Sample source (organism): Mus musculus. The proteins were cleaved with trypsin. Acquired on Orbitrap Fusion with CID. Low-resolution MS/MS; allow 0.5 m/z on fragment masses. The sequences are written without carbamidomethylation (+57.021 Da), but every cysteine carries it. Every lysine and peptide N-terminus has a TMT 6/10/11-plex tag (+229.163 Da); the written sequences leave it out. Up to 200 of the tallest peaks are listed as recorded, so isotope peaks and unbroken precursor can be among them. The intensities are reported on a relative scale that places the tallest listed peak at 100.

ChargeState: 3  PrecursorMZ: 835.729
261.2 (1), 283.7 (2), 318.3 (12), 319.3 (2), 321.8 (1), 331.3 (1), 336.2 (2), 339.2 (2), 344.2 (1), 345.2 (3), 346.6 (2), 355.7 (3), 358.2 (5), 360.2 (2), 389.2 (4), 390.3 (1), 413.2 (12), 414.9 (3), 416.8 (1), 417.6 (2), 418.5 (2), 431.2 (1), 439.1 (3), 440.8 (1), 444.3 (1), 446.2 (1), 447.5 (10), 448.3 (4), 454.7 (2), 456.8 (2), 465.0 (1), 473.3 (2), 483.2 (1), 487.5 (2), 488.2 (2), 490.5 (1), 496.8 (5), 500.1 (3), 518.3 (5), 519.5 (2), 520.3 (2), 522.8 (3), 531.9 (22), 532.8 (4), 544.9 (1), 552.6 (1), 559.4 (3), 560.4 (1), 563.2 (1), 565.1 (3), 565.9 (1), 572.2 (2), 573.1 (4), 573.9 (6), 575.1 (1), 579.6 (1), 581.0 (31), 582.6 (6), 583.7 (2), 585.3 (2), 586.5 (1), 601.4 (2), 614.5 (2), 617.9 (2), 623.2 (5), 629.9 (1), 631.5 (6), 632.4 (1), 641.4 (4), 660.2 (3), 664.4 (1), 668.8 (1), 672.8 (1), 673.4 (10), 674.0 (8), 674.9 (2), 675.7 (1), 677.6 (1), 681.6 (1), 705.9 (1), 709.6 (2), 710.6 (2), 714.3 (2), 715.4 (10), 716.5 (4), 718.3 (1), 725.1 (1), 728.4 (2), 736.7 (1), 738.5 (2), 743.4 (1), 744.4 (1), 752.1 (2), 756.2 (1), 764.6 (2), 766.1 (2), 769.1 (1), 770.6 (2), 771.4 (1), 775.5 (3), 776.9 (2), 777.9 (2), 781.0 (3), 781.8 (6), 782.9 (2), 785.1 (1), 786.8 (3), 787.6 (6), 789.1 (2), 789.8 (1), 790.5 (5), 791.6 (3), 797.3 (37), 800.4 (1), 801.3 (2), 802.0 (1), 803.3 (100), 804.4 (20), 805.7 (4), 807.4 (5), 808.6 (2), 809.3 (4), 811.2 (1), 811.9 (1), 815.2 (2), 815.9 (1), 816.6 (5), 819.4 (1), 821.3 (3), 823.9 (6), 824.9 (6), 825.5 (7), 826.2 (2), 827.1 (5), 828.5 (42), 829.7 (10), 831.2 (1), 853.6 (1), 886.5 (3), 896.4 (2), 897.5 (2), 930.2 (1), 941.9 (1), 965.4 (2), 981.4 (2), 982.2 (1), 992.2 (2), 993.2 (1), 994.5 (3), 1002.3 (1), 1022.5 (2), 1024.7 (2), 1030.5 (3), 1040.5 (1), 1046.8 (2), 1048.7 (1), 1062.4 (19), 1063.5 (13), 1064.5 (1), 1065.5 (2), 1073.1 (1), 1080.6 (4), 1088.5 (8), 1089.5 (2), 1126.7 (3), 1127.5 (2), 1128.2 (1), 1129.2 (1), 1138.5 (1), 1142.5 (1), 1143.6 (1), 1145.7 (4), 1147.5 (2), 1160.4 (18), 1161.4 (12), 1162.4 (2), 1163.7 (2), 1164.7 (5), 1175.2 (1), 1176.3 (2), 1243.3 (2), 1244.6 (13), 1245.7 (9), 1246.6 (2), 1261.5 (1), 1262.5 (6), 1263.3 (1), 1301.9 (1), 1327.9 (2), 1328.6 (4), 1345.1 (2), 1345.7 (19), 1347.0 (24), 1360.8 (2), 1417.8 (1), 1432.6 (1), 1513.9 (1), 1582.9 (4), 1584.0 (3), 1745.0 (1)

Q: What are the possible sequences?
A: {"DQQNLPYGVTPAS[+79.9663]PSGHSQGR": 0.98}

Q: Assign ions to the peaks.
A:
parent-H3PO4 3+	803.3
b(5)	828.5
y(11) 2+	581.0
y(11)-H3PO4 2+	531.9
b(10)	1345.7
y(11)-H3PO4	1062.4
y(11)	1160.4
b(9)	1244.6
y(11) isotope	1161.4
y(8) 2+	413.2
b(10) 2+	673.4
b(4)	715.4
y(4)	447.5
b(5) isotope	829.7
b(9) isotope	1245.7
y(8)	825.5
y(12) 2+	631.5
y(12)-H3PO4 2+	582.6
y(16)-H3PO4 2+	790.5
b(13)-H3PO4	1582.9
b(8)	1145.7
b(4) isotope	716.5
y(4) isotope	448.3
y(6)	641.4
b(13)-H3PO4 isotope	1584.0
b(1)	345.2
y(3)	360.2
y(10)-H3PO4	965.4
y(12)-H3PO4	1163.7

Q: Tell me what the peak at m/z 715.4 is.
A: Peak m/z 715.4 -> b(4): the first 4 residues (DQQN), charge 1+.

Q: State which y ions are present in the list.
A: y3, y4, y6, y8, y11 and y12.

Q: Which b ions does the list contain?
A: b1, b4, b5, b8, b9 and b10.